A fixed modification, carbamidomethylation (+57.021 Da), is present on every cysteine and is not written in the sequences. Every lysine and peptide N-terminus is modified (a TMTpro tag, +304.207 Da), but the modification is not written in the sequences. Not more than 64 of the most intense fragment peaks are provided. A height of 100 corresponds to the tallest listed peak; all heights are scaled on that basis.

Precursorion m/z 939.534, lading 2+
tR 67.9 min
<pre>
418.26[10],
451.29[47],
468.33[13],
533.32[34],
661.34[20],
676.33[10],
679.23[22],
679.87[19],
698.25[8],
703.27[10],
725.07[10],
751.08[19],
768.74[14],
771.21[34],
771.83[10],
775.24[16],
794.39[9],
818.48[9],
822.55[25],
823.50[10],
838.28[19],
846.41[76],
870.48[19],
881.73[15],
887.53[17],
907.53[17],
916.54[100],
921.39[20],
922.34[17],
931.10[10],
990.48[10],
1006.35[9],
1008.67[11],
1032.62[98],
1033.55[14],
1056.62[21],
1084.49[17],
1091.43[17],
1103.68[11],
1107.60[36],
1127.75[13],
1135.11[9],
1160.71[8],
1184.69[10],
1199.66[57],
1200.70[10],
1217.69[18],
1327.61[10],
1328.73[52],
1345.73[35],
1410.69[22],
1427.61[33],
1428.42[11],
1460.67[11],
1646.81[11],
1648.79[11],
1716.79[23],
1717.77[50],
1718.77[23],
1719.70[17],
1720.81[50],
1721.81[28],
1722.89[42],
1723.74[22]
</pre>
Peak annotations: y1 +K 451.29; y5 822.55; y6++ +L 468.33; y7 +P 1032.62; y8 +A 1103.68; y9 +G 1160.71; y10 +G 1217.69; y11 +Q 1345.73; y12 +D 1460.67; b1 +L 418.26; b2 +D 533.32; b3 +Q 661.34; b6 +GGA 846.41; b8 +PL 1056.62; b9 +A 1127.75; b10 +G 1184.69; b12 +T(+27.99)N 1427.61; y3-H2O 676.33; y11-NH3 1328.73; b12-NH3 1410.69; a6 818.48; y5 13C 823.50; y7 13C 1033.55; b12 13C 1428.42
Leading candidate: LDQGGAPLAGT(+27.99)NK (90%)
PTMs: formylation on T11 | Molecular formula: C69[13C]14H138N18[15N]4O26 | Matched intensity: 41% | Backbone bonds with an ion: 11 of 12 | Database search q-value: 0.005 | Neutral mass: 1877.053 Da

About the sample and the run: Sample source (organism): Mus musculus. Sample details: material: liver; mixed channels: liver from 8 mouse strains (129S1/SvImJ, A/J, C57BL/6J, CAST/EiJ, NOD/ShiLtJ, NZO/HlLtJ, PWK/PhJ, WSB/EiJ). The protease here was trypsin. Instrument: Orbitrap Eclipse (fragmentation by CID). Fragments were measured at unit resolution, so match them within 0.5 m/z.